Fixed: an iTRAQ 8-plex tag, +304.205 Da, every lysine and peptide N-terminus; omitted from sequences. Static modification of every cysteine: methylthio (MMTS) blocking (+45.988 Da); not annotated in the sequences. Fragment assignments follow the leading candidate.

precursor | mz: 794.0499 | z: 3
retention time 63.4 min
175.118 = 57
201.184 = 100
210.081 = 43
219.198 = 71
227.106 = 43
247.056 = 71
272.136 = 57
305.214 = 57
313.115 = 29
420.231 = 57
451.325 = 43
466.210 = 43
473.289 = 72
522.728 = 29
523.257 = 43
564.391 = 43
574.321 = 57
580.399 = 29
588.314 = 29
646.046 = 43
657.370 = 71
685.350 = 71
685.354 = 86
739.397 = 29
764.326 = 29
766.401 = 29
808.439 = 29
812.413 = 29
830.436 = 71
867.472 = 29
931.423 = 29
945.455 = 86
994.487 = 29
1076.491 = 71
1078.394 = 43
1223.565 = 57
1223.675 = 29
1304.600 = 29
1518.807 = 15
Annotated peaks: [(175.118, "y1+"), (247.056, "int(PC)"), (272.136, "y3-NH3+"), (305.214, "whole tag"), (466.210, "b5++"), (473.289, "y5+"), (588.314, "y6+"), (657.370, "a3+"), (685.354, "b3+"), (812.413, "y8-H2O+"), (830.436, "y8+"), (931.423, "b5+"), (945.455, "y9+"), (1076.491, "y10+"), (1223.565, "y11+")]
Plausible peptides:
1) DHQPCIIFMDEIDAIGGR (confidence 99%)
Modified residues: only the fixed ones
Precursor error: -2.1 ppm
Explained intensity: 47%
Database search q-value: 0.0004
From protein: 26S proteasome regulatory subunit 10B (PSMC6, P62333)
Position in protein: 224-241
Species: Homo sapiens
Order not fixed by the main ion series: D1-Q3, P4-C5, E11-I12, A14-G17

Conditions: The origin of the sample is Homo sapiens. Experimental condition: strain: Calu-3; material: cells. Protein cleavage by trypsin. The peptides were measured on TripleTOF 5600.